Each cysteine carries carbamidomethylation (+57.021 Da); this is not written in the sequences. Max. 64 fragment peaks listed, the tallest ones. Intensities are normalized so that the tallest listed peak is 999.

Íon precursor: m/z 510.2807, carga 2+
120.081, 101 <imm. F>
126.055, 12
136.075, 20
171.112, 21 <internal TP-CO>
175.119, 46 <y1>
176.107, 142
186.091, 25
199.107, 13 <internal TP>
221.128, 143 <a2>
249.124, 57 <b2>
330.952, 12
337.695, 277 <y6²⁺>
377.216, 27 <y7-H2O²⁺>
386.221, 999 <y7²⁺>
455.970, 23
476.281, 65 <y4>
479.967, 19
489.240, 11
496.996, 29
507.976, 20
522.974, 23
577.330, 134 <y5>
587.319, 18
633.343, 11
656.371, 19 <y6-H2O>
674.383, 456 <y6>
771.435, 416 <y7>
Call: FTPPTSLTR
Conf.: 99%
Modified residues: none | Elemental formula: C46H74N12O14 | Mass error: +2.1 ppm | Explained intensity: 88% | Cleavages seen: 5 of 8 | Protein match: Coiled-coil domain-containing protein 6 (CCDC6, Q16204) | Residues: 379-387 | Organism: Homo sapiens | Residues the ladder does not order: F1-T2, S6-T8

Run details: Source species: Homo sapiens. Ion dissociation was performed by HCD.